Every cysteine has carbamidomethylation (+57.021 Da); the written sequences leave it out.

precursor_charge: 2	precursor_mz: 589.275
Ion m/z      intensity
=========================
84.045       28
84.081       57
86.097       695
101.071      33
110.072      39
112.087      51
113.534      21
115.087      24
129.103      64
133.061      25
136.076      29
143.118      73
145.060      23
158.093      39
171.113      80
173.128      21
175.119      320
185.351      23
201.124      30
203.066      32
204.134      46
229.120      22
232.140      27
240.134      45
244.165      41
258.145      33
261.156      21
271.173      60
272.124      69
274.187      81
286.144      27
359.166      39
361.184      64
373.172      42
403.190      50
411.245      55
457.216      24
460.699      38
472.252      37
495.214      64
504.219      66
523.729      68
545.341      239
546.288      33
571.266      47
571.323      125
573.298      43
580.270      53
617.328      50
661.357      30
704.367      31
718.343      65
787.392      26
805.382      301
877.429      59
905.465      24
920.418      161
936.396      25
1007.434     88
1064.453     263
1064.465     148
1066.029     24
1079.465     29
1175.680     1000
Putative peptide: LGSDSFCHVR
Conf.: high
Close rivals: none
Chemical formula: C49H76N16O16S
Monoisotopic mass: 1176.5346 Da
Matched intensity: 51%
Backbone bonds with an ion: 9 of 9
Observed mass: 1176.535 Da
Order not shown by the fragments: none
Assignments: 86.10 = imm L/I, 110.07 = imm H, 112.09 = imm R-NH3, 143.12 = a2, 145.06 = internal GS, 158.09 = y1-NH3, 171.11 = b2, 175.12 = y1, 203.07 = internal SD, 240.13 = b3-H2O, 258.15 = b3, 274.19 = y2, 373.17 = b4, 403.19 = y6²⁺, 411.25 = y3, 460.70 = y7²⁺, 495.21 = y8-H2O²⁺, 504.22 = y8²⁺, 523.73 = y9-H2O²⁺, 571.27 = y4, 580.27 = p-H2O²⁺, 718.34 = y5, 805.38 = y6, 920.42 = y7, 1007.43 = y8, 1064.45 = y9

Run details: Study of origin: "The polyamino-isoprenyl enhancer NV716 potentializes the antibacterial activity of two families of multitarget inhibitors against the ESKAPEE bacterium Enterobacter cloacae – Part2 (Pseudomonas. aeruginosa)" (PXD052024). The sample comes from Pseudomonas aeruginosa BWHPSA046. Lysate (1 mg/mL) incubated with CyC32yne 200 µM or DMSO overnight; click reaction with desthiobiotin-PEG3-azide; acetone precipitation; streptavidin enrichment; in-gel trypsin digestion; nanoLC-MS/MS on Q Exactive Plus (HCD). Recorded for this sample: strain: PAO1; material: total cell lysate; extract: streptavidin enrichment of desthiobiotin-clicked proteins. Cleaved with trypsin. Instrument of acquisition: Q Exactive Plus. The software merged each recognised isotope cluster into one peak at charge 1.